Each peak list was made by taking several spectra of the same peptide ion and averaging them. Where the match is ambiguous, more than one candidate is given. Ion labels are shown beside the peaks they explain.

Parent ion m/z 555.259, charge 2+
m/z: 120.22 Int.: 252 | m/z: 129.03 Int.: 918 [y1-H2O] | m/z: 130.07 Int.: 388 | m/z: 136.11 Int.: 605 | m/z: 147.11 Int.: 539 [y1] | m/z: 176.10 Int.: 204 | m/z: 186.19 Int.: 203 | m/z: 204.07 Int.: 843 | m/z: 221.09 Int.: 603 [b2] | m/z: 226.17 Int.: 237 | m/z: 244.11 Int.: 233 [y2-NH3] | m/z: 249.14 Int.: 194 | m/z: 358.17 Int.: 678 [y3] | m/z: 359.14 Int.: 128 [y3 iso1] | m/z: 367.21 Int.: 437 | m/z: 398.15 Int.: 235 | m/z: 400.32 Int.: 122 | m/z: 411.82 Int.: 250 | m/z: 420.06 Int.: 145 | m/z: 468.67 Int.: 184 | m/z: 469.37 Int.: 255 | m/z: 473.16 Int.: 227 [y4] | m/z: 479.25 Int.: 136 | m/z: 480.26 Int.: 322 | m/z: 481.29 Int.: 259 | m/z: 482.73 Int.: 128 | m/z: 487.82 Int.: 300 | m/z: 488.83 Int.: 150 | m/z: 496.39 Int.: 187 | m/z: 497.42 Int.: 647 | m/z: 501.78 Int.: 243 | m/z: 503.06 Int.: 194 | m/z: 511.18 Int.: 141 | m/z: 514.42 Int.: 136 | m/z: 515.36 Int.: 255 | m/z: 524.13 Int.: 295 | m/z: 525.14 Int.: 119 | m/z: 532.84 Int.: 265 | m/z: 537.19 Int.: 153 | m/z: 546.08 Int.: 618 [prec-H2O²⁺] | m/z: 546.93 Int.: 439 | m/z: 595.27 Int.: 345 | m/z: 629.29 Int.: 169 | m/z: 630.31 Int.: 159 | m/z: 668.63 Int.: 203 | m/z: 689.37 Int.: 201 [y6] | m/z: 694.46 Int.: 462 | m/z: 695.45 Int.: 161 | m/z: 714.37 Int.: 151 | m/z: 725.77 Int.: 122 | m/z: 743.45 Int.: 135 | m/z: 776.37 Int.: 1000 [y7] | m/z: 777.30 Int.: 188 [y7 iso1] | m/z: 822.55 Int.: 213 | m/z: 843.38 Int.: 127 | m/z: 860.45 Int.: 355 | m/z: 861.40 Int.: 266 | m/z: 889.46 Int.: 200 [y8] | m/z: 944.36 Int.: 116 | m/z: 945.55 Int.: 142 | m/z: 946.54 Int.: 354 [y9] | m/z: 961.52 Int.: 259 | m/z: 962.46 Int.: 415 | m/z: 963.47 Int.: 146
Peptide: YGISTDDPNK
Conf.: very high, 99%
Molecular formula: C47H72N12O19
Monoisotopic mass: 1108.5037 Da
Intensity explained: 31%
Organism: Escherichia coli

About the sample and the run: The sample material stems from Escherichia coli. Fragment ions were generated by HCD. Fragment m/z values are accurate only to about 0.5.